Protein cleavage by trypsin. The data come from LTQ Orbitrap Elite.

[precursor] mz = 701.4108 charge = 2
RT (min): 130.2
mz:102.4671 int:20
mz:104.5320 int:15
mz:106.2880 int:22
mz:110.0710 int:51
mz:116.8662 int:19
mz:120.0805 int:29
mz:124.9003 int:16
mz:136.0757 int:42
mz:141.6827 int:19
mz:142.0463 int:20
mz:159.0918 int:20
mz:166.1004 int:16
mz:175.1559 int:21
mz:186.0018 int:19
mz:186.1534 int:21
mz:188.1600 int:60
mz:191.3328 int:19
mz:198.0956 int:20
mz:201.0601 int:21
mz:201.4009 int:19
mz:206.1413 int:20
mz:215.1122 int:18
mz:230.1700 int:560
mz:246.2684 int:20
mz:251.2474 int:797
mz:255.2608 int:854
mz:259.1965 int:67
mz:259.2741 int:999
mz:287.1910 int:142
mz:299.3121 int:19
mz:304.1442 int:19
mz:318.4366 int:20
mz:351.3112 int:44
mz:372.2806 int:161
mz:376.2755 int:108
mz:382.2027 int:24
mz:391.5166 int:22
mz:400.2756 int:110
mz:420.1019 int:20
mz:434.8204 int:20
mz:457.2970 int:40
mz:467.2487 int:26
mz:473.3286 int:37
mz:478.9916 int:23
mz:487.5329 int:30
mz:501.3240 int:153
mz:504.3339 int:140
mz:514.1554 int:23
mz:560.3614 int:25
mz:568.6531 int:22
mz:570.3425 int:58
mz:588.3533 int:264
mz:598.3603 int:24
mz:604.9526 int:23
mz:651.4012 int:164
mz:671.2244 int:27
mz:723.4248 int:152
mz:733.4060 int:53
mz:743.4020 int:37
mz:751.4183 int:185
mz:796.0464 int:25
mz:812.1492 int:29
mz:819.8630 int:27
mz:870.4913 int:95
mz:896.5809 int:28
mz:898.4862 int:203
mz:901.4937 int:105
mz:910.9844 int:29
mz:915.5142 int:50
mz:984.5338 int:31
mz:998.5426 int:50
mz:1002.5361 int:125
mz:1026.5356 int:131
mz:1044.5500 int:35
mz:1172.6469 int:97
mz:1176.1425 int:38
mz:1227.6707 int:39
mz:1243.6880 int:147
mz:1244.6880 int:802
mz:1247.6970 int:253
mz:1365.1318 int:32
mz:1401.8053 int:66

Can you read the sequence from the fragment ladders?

With m/z 701.4108 and charge 2+, the precursor has a neutral mass of 1400.807 Da.

y ladder as read from the C-terminus, with water plus a proton (19.018) as the base:
y1 376.2755: +357.2577 = K(+229.16)
y2 504.3339: +128.0584 = Q
y3 651.4012: +147.0673 = F
y5 901.4937: +250.0925 = a gap that may be S + Y (this step gives no order)
y6 1002.5361: +101.0424 = T
Subtract the last y ion from the whole peptide (MH+): 399.28 = a gap that may be A + V, or G + L/I, after taking off the terminal +229.16 (this step gives no order)

With a proton (1.007) as the starting point, the b ladder from the N-terminus reads:
b1 287.1910: +286.1837 = G with the terminal +229.16
b2 400.2756: +113.0846 = L/I
b3 501.3240: +101.0484 = T
b4 588.3533: +87.0293 = S
b5 751.4183: +163.0650 = Y
b6 898.4862: +147.0679 = F
b7 1026.5356: +128.0494 = Q
Mass difference, last b ion to MH+ minus H2O: 357.27 = K(+229.16)

It matches [TMT6plex]-GLTSYFQK[TMT6plex], which is 1400.807 Da by calculation. The steps do not tell L from I, so the letters chosen there are not shown by the ladders.

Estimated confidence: very strong
Peak annotations:
120.0805: F immonium
136.0757: Y immonium
230.1700: intact tag
259.1965: a1+
287.1910: b1+
372.2806: a2+
376.2755: y1+
400.2756: b2+
473.3286: a3+
501.3240: b3+
504.3339: y2+
560.3614: a4+
570.3425: b4-H2O+
588.3533: b4+
651.4012: y3+
723.4248: a5+
733.4060: b5-H2O+
751.4183: b5+
870.4913: a6+
898.4862: b6+
901.4937: y5+
984.5338: y6-H2O+
998.5426: a7+
1002.5361: y6+
1026.5356: b7+
1401.8053: p+